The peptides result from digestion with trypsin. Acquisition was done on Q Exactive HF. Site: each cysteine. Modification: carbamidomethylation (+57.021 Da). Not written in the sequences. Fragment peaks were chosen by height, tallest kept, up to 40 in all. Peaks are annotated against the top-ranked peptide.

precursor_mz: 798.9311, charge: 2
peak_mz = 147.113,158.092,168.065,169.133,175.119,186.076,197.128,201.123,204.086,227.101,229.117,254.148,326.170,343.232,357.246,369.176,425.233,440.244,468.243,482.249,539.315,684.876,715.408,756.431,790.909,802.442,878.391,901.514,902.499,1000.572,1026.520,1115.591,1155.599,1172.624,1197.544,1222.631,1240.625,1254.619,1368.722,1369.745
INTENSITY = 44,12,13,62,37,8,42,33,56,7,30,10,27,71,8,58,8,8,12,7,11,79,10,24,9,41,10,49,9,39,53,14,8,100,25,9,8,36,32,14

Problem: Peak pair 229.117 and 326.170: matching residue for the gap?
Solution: Gap: 97.053 | Match: proline (P) | Residue mass: 97.053

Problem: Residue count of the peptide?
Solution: The peptide is 15 residues long.

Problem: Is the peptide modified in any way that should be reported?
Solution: No modification to report.

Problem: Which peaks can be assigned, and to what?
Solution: 147.11: y1 | 169.13: internal PV-CO | 197.13: internal PV | 201.12: a2 | 227.10: internal EP | 229.12: b2 | 254.15: internal PVG | 326.17: b3 | 343.23: y3 | 369.18: internal PVGD | 425.23: b4 | 440.24: y4-H2O | 468.24: internal PVGDV | 684.88: y13 2+ | 715.41: y6 | 802.44: y7 | 901.51: y8 | 1000.57: y9 | 1115.59: y10 | 1155.60: y11-NH3 | 1172.62: y11 | 1254.62: b12 | 1368.72: y13

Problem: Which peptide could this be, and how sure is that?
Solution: {"VEPVGDVVSTRDPVK": "99%"}